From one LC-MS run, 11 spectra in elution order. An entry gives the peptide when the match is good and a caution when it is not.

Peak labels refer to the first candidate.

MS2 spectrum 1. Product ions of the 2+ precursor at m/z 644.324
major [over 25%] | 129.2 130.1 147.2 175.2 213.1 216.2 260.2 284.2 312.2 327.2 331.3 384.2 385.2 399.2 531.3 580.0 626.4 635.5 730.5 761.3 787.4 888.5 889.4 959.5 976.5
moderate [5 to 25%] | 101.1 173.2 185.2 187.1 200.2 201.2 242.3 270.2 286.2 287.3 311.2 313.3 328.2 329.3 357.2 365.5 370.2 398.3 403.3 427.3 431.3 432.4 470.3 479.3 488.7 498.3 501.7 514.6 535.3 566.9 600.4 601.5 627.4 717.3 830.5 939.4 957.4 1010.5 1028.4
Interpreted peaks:
m/z 129.2: y1-H2O
m/z 147.2: y1
m/z 185.2: a2
m/z 213.1: b2
m/z 242.3: y2-H2O
m/z 260.2: y2
m/z 284.2: a3
m/z 312.2: b3
m/z 331.3: y3
m/z 399.2: b4
m/z 531.3: y5
m/z 566.9: y11²⁺
m/z 635.5: parent-H2O²⁺
m/z 761.3: y7
m/z 939.4: b9-H2O
m/z 957.4: b9
m/z 976.5: y9
m/z 1010.5: b10-H2O
m/z 1028.4: b10
Ranked matches:
* [Delta:H(2)C(2)]-EGVSKDDAEALK: likely, 75%
Neutral mass: 1286.633 Da

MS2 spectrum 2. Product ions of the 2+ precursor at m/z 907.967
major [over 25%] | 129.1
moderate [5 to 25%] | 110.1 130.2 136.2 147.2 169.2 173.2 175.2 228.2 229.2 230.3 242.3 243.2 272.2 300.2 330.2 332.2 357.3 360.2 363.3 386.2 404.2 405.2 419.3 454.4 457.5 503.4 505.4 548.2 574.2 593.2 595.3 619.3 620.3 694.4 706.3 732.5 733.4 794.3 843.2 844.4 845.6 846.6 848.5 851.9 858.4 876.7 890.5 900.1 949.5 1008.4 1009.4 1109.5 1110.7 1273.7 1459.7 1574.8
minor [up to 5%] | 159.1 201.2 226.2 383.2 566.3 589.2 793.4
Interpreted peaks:
m/z 136.2: Y immonium
m/z 175.2: y1
m/z 242.3: b2
m/z 357.3: b3
m/z 404.2: y4
m/z 505.4: y5
m/z 619.3: y6
m/z 620.3: y6 M+1
m/z 706.3: b6
m/z 732.5: y7
m/z 845.6: y8
m/z 846.6: y8 M+1
m/z 851.9: y15²⁺
m/z 1008.4: y9
m/z 1109.5: y10
m/z 1110.7: y10 M+1
Ranked matches:
* IKN[Deamidated]GEYTYIINTTAGR: probable, 90%
Neutral mass: 1813.919 Da; Residues the ladder does not order: G4-Y6, T13-G15

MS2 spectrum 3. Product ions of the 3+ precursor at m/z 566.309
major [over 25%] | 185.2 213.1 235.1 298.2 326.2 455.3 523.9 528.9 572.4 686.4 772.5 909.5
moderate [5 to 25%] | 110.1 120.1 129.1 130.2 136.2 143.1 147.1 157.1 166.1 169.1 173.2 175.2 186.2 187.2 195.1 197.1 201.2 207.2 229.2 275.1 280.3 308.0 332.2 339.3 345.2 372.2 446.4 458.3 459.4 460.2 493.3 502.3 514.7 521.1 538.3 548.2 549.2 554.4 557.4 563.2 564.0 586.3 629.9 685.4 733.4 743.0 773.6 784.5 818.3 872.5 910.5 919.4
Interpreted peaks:
m/z 110.1: H immonium
m/z 157.1: y1-H2O
m/z 173.2: y3²⁺
m/z 175.2: y1
m/z 185.2: a2
m/z 195.1: b2-H2O
m/z 213.1: b2
m/z 326.2: b3
m/z 345.2: y3
m/z 455.3: y8²⁺
m/z 458.3: y4
m/z 523.9: y9²⁺
m/z 554.4: b5
m/z 572.4: y10²⁺
m/z 586.3: y5
m/z 629.9: y11²⁺
m/z 685.4: y6
m/z 686.4: y12²⁺
m/z 743.0: y13²⁺
m/z 772.5: y7
m/z 773.6: y7 M+1
m/z 909.5: y8
m/z 910.5: y8 M+1
Ranked matches:
* [Delta:H(2)C(2)]-EGLIDPHHSVQIGIR: likely, 80%
Neutral mass: 1695.905 Da

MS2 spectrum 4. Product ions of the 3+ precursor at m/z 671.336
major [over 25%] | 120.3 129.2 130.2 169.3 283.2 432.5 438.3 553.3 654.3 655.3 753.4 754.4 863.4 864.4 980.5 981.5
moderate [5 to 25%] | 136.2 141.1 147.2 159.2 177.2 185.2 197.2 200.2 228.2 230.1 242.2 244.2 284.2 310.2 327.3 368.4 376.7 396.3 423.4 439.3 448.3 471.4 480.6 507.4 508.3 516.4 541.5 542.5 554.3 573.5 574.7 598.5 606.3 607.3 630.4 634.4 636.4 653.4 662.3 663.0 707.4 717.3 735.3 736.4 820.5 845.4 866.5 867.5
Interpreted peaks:
m/z 120.3: F immonium
m/z 136.2: Y immonium
m/z 147.2: y1
m/z 159.2: W immonium
m/z 310.2: y2
m/z 368.4: b6²⁺
m/z 432.5: b7²⁺
m/z 438.3: y4
m/z 439.3: y4 M+1
m/z 448.3: b4
m/z 507.4: b9-H2O²⁺
m/z 516.4: b9²⁺
m/z 553.3: y5
m/z 554.3: y5 M+1
m/z 573.5: b10²⁺
m/z 606.3: a5
m/z 634.4: b5
m/z 654.3: y6
m/z 655.3: y6 M+1
m/z 717.3: b6-H2O
m/z 735.3: b6 or y7-H2O
m/z 753.4: y7
m/z 754.4: y7 M+1
m/z 845.4: b7-H2O
m/z 863.4: b7
m/z 864.4: b7 M+1
m/z 866.5: y8
m/z 867.5: y8 M+1
m/z 980.5: y9
m/z 981.5: y9 M+1
Ranked matches:
* FGDKWTQPANIVTN[Deamidated]GAYK with an M+1 precursor: probable, 90%
Neutral mass: 2010.986 Da (M+1 peak); Residues the ladder does not order: F1-K4, P8-A9, G15-A16

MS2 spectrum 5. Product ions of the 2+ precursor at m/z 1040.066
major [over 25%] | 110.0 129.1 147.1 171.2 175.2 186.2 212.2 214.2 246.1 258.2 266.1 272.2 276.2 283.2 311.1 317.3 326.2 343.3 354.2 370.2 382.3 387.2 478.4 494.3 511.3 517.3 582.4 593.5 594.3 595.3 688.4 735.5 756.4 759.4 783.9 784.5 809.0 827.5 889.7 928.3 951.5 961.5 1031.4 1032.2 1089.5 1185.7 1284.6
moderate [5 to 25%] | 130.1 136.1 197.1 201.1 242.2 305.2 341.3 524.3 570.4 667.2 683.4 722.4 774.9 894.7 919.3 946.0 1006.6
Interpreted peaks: none made
Ranked matches: no reliable match
Neutral mass: 2078.117 Da

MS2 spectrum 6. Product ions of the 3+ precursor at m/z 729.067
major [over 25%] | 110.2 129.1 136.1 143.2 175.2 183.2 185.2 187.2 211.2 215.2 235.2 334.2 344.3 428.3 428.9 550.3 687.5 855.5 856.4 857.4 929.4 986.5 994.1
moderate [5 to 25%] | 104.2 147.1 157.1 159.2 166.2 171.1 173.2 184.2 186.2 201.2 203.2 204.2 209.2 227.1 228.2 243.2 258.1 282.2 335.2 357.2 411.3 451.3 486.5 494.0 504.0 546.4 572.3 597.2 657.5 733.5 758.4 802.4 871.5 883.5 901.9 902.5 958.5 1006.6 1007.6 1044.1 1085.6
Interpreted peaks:
m/z 104.2: M immonium
m/z 110.2: H immonium
m/z 136.1: Y immonium
m/z 157.1: y1-H2O
m/z 175.2: y1
m/z 187.2: a2
m/z 215.2: b2
m/z 344.3: y5²⁺
m/z 428.3: y7²⁺
m/z 451.3: y3
m/z 494.0: y8²⁺
m/z 550.3: y4
m/z 687.5: y5
m/z 758.4: y6
m/z 855.5: y7
m/z 986.5: y8
m/z 1085.6: b10
Ranked matches:
* TLISENKLDAIMPAHVIYR with an M+1 precursor: confident, 99%
Neutral mass: 2184.179 Da (M+1 peak); Residues the ladder does not order: T1-L2, I3-A10, I17-Y18

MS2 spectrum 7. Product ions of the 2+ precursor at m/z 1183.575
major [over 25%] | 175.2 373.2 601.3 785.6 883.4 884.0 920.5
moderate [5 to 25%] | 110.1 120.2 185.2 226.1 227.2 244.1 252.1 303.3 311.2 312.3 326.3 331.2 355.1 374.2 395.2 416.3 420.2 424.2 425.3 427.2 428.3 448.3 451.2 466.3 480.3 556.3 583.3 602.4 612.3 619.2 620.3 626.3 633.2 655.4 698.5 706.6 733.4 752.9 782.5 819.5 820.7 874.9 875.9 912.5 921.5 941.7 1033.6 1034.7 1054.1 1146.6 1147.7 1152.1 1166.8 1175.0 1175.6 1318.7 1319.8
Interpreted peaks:
m/z 110.1: H immonium
m/z 175.2: y1
m/z 226.1: b2-H2O
m/z 244.1: b2
m/z 303.3: y2
m/z 355.1: b3-H2O
m/z 373.2: b3
m/z 416.3: y3
m/z 583.3: b5-H2O
m/z 601.3: b5 or y5
m/z 698.5: b6
m/z 785.6: y14²⁺
m/z 819.5: y7
m/z 920.5: y8
m/z 1033.6: y9
m/z 1034.7: y9 M+1
m/z 1146.6: y10
m/z 1147.7: y10 M+1
m/z 1318.7: y12
m/z 1319.8: y12 M+1
Ranked matches:
* [Acetyl]-SNELDPVNHGDLITSMGQLQR: probable, 90%
Neutral mass: 2365.135 Da; Residues the ladder does not order: S1-N2, L4-P6, N8-H9, G10-D11, S15-Q18

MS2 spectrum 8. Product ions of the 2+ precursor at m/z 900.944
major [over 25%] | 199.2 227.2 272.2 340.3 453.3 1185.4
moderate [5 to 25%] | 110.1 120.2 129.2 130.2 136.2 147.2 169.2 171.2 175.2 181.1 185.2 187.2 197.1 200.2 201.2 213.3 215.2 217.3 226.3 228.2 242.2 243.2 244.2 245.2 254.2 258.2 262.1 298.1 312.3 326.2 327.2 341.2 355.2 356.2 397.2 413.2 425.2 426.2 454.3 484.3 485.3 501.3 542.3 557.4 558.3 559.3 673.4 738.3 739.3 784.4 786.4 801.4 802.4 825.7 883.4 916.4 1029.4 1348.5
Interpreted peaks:
m/z 120.2: F immonium
m/z 136.2: Y immonium
m/z 175.2: y1
m/z 199.2: a2
m/z 227.2: b2
m/z 312.3: a3
m/z 340.3: b3
m/z 425.2: a4
m/z 453.3: b4
m/z 454.3: b4 M+1
m/z 485.3: y3
m/z 673.4: b6
m/z 784.4: y6-NH3
m/z 801.4: y6
m/z 802.4: y6 M+1
m/z 916.4: y7
m/z 1029.4: y8
m/z 1185.4: y10
m/z 1348.5: y11
Ranked matches:
* [Delta:H(2)C(2)]-AELLYGVIDNSDFYR: probable, 90%
Neutral mass: 1799.873 Da; Residues the ladder does not order: A1-E2, N10-D12, F13-Y14

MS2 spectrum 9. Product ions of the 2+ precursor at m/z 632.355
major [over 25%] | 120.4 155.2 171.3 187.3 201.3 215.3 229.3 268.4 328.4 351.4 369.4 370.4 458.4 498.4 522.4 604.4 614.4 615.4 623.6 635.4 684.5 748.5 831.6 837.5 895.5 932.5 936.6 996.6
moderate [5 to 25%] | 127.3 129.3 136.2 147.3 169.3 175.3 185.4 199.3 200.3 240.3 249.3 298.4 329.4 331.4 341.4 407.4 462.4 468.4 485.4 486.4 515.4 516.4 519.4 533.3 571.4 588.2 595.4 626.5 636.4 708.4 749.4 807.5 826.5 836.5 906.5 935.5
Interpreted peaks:
m/z 127.3: a2
m/z 147.3: y1
m/z 155.2: b2
m/z 240.3: a3
m/z 268.4: b3
m/z 369.4: b4
m/z 407.4: y3
m/z 498.4: b5-H2O
m/z 516.4: b5
m/z 522.4: y4
m/z 623.6: parent-H2O²⁺
m/z 635.4: y5
m/z 636.4: y5 M+1
m/z 748.5: y6
m/z 749.4: y6 M+1
m/z 895.5: y7
m/z 996.6: y8
Ranked matches:
* [Delta:H(2)C(2)]-AGLTFLIDM[Oxidation]IK: probable, 90%
Neutral mass: 1262.695 Da; Residues the ladder does not order: A1-G2, M9-I10

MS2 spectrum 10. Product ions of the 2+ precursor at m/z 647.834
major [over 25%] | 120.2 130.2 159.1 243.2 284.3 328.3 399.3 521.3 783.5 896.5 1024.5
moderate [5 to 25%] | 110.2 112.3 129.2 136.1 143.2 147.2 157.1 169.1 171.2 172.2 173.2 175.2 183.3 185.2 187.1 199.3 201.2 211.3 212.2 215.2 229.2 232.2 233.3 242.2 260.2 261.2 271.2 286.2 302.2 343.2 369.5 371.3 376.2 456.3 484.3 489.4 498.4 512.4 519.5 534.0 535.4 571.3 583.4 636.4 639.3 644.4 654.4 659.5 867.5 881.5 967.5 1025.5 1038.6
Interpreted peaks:
m/z 112.3: a1
m/z 120.2: F immonium
m/z 157.1: y1-H2O
m/z 175.2: y1
m/z 243.2: a2
m/z 271.2: b2
m/z 286.2: y2-NH3
m/z 328.3: b3
m/z 371.3: a4
m/z 399.3: b4
m/z 512.4: b5
m/z 521.3: y4
m/z 636.4: y5
m/z 659.5: b6
m/z 783.5: y6
m/z 896.5: y7
m/z 967.5: y8
m/z 1024.5: y9
m/z 1025.5: y9 M+1
Ranked matches:
* [Delta:H(2)C(2)]-LMGALFDFAQR: probable, 90%
Neutral mass: 1293.653 Da; Residues the ladder does not order: L1-M2, F8-Q10

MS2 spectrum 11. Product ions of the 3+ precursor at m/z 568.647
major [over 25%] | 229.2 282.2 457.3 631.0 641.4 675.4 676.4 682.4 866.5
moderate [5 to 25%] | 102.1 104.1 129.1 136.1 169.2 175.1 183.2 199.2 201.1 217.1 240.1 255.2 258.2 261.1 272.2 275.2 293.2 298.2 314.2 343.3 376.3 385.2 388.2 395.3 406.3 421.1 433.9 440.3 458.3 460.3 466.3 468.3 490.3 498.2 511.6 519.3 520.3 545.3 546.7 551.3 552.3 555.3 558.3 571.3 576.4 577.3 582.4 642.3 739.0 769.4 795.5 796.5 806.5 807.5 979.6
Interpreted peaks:
m/z 104.1: M immonium
m/z 175.1: y1
m/z 229.2: y4²⁺
m/z 255.2: y2-NH3
m/z 272.2: y2
m/z 275.2: b2-H2O
m/z 293.2: b2
m/z 343.3: y3
m/z 385.2: y7²⁺
m/z 388.2: b3-H2O
m/z 406.3: b3
m/z 440.3: y4-NH3
m/z 457.3: y4
m/z 458.3: y4 M+1
m/z 468.3: b8²⁺
m/z 519.3: b4
m/z 558.3: b5-H2O
m/z 576.4: b5
m/z 577.3: b5 M+1
m/z 641.4: y6
m/z 642.3: y6 M+1
m/z 675.4: b6
m/z 676.4: b6 M+1
m/z 769.4: y7
m/z 806.5: b7
m/z 807.5: b7 M+1
Ranked matches:
* [Acetyl]-LHILGVMEQAINAPR: probable, 85%
Neutral mass: 1702.919 Da; Residues the ladder does not order: L1-H2, A10-I11

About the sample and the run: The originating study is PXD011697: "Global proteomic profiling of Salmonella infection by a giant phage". The material is from Salmonella phage SPN3US. Sample conditions: material: cells; medium: M9CA medium with glucose. Peptides were generated by digestion with trypsin. Data acquired on Orbitrap Fusion Lumos. Fragment masses are of low resolution, good to about 0.5 m/z.